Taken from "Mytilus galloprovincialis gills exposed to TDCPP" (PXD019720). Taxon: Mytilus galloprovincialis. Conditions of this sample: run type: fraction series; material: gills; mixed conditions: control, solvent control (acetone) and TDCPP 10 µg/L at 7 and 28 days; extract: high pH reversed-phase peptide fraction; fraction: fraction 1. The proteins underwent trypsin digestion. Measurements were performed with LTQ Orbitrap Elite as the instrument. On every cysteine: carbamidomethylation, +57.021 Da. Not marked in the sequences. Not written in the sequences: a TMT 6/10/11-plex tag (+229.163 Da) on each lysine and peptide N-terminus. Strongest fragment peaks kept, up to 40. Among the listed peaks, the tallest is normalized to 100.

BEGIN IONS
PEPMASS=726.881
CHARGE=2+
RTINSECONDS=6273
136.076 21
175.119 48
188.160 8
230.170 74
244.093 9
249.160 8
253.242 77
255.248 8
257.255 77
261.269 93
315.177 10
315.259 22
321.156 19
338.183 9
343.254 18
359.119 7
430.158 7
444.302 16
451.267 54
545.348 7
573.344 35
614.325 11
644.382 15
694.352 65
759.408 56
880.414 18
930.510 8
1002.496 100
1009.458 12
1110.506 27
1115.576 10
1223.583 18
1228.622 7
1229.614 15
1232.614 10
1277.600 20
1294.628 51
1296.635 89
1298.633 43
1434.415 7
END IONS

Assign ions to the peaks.
175.119: y1+ +R
338.183: y2+ +Y
451.267: y3+ +L
694.352: y5+ +QD
880.414: y7+ +AD
1009.458: y8+ +E
1110.506: y9+ +T
343.254: b1+ +L
444.302: b2+ +T
573.344: b3+ +E
644.382: b4+ +A
759.408: b5+ +D
1002.496: b7+ +QD
1115.576: b8+ +L
321.156: y2-NH3+
315.259: a1+
545.348: a3+
244.093: internal DQ
359.119: internal DQD
430.158: internal ADQD
136.076: immonium Y
230.170: intact tag

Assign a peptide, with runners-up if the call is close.
#1 LTEADQDLYR (0.99)

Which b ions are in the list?
b1, b2, b3, b4, b5, b7 and b8.

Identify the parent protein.
G protein-coupled receptor kinase (MGAL_10B032555, A0A8B6DV23), residues 242 to 251.

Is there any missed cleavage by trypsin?
Zero.

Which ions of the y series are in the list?
y1, y2, y3, y5, y7, y8 and y9.